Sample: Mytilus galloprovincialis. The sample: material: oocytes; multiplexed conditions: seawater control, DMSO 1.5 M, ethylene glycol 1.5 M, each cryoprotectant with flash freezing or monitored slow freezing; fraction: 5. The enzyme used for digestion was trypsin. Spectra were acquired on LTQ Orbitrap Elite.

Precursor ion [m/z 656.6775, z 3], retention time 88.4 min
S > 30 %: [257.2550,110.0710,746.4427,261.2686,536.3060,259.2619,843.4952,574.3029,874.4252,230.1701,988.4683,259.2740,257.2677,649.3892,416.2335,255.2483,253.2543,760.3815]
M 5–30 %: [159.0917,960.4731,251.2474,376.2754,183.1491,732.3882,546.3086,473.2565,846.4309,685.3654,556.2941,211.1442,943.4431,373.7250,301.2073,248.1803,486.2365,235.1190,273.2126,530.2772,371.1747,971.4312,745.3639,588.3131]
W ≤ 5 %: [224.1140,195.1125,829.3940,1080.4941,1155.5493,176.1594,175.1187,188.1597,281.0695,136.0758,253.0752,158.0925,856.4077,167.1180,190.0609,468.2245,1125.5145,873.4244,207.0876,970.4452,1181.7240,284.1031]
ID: (tmt)-ADGTWNNHPPIC(cam)K(tmt) (confidence 0.99)
PTMs: a TMT 6/10/11-plex tag on the N-terminus, carbamidomethylation on C12 and a TMT 6/10/11-plex tag on K13; Elemental formula: C81[13C]8H136N22[15N]2O24S; Mass error: +0.9 ppm; Share of listed intensity explained: 61%; Measured neutral mass: 1967.011 Da; Order taken from the database: none
Ions assigned:
* 110.0710 = immonium H
* 159.0917 = immonium W
* 167.1180 = int(PP-CO)
* 183.1491 = int(PI-CO)
* 195.1125 = int(PP)
* 211.1442 = int(PI)
* 230.1701 = whole tag
* 235.1190 = int(HP)
* 273.2126 = a(1)
* 301.2073 = b(1)
* 371.1747 = int(PIC(cam))
* 373.7250 = y(4)²⁺
* 376.2754 = y(1)
* 416.2335 = b(2)
* 468.2245 = int(PPIC(cam))
* 473.2565 = b(3)
* 536.3060 = y(2)
* 546.3086 = a(4)
* 556.2941 = b(4)-H2O
* 574.3029 = b(4)
* 649.3892 = y(3)
* 732.3882 = a(5)
* 746.4427 = y(4)
* 760.3815 = b(5)
* 843.4952 = y(5)
* 846.4309 = a(6)
* 856.4077 = b(6)-H2O
* 874.4252 = b(6)
* 960.4731 = a(7)
* 988.4683 = b(7)